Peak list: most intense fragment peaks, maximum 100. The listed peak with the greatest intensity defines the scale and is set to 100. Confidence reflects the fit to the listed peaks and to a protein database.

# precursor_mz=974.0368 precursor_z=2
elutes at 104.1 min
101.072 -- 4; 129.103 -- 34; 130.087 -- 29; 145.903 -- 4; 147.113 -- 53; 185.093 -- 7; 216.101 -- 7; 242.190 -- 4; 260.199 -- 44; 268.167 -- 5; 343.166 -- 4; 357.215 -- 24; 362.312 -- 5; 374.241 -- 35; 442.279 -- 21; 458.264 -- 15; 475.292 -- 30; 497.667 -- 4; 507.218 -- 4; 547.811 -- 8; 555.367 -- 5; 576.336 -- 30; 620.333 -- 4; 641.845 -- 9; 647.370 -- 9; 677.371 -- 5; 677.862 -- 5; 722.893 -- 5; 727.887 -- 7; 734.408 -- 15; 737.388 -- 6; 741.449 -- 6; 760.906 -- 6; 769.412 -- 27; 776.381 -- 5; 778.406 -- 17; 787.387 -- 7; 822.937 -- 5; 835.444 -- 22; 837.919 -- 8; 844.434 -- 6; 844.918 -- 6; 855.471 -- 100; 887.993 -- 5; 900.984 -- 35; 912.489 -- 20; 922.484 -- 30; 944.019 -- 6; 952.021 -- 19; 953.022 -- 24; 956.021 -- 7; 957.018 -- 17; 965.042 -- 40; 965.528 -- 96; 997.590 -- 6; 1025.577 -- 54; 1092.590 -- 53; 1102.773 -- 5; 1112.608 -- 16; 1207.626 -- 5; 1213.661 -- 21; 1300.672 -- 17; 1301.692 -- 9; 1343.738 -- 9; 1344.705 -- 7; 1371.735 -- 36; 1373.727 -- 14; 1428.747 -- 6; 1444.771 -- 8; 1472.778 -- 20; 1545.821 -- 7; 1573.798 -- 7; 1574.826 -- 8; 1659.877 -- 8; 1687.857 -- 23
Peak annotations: 101.07 -> imm. Q, 129.10 -> y1-H2O+, 130.09 -> y1-NH3+, 147.11 -> y1+, 242.19 -> y2-H2O+, 260.20 -> y2+, 268.17 -> b3-H2O+, 357.22 -> y3-NH3+, 374.24 -> y3+, 442.28 -> b4+, 458.26 -> y4-NH3+, 475.29 -> y4+, 547.81 -> b11-H2O++, 555.37 -> b5+, 576.34 -> y5+, 641.85 -> b13-H2O++, 647.37 -> y6+, 677.37 -> b14-H2O++, 677.86 -> b14-NH3++, 727.89 -> b15-H2O++, 734.41 -> y7+, 778.41 -> b16-H2O++, 822.94 -> y16-NH3++, 835.44 -> y8+, 844.43 -> b17++, 855.47 -> b8+, 887.99 -> y17++, 900.98 -> b18++, 912.49 -> b9+, 922.48 -> y9+, 965.04 -> p-H2O++, 965.53 -> p-NH3++, 1025.58 -> b10+, 1092.59 -> y11+, 1112.61 -> b11+, 1207.63 -> y12+, 1213.66 -> b12+, 1300.67 -> b13+, 1343.74 -> a14+, 1371.74 -> b14+, 1444.77 -> a15+, 1472.78 -> b15+, 1545.82 -> a16+, 1573.80 -> b16+, 1659.88 -> a17+, 1687.86 -> b17+
Best match: ATLRIGQDGISTSATTNLK
Assignment confidence: almost certain, 99%
Other contenders: -
Mods: none
Mass error: +8.1 ppm
Matched intensity: 81%
Protein: Apolipoprotein B-100 (APOB, P04114)
Position in protein: 1643-1661
Species: Homo sapiens
Neutral mass: 1946.059 Da
Residues whose order the peaks leave open: A1-T2, L3-R4, G6-Q7

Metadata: The sample comes from Homo sapiens. Digested with trypsin. Ions fragmented via HCD.